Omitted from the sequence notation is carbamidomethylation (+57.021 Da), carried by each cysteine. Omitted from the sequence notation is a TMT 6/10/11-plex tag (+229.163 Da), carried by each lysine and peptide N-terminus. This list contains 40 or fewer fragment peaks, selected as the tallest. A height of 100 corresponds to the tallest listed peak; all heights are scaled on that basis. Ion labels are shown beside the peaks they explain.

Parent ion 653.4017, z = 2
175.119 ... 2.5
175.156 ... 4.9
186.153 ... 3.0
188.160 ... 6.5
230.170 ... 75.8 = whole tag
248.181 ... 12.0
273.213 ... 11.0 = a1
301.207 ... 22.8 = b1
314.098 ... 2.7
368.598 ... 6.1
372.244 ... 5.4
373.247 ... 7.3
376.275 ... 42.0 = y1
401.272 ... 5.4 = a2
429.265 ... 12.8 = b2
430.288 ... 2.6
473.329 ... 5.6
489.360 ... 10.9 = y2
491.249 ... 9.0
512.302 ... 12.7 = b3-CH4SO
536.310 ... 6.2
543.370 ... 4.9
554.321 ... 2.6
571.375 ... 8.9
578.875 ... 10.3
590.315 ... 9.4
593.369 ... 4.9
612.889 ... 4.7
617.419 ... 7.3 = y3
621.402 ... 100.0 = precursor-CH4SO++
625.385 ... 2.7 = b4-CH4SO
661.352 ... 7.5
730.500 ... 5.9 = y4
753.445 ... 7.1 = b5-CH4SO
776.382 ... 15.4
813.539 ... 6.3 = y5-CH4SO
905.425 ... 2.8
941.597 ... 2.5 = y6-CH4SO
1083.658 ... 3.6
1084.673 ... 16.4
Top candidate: AQM(ox)IQIK
P(correct): 99%
Order not shown by the fragments: none

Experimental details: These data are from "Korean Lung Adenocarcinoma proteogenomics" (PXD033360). The specimen is from Homo sapiens. Sample details: material: lung tissue; clinical group: never-smoker lung adenocarcinoma without EGFR or ALK alteration; extract: tryptic peptides, high-pH reversed-phase fraction, global proteome; fraction: 9. Protease: trypsin. For these measurements the instrument was Q Exactive and fragmentation was done by HCD.